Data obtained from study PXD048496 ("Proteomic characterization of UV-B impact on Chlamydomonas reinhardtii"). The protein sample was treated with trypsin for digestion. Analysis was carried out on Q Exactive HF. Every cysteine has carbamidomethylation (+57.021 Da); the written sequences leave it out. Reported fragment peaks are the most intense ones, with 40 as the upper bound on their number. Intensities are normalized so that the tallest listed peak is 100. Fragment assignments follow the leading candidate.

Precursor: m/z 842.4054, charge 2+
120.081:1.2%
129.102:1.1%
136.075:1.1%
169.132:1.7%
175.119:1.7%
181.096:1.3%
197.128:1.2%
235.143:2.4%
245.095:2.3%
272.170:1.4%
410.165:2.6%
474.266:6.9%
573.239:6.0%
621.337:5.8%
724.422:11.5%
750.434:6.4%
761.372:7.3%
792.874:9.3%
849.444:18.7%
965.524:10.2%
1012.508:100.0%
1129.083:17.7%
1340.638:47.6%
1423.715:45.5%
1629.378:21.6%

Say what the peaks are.
175.119 y1
272.170 y2
474.266 y4
621.337 y5
849.444 y7
1012.508 y8
1340.638 y11
792.874 y13++
197.128 b2
573.239 b5
169.132 a2
245.095 int PM[Oxidation]
120.081 immonium F
136.075 immonium Y

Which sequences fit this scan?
{"VPM[Oxidation]DNVYEVFTTPR": "almost certain, 99%"}

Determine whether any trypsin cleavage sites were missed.
No missed cleavages.

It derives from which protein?
Uncharacterized protein (CHLRE_14g625750v5, A0A2K3CYB4), residues 129 to 142.

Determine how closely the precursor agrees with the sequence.
The m/z calculates to 842.4060, so the error is -0.7 ppm.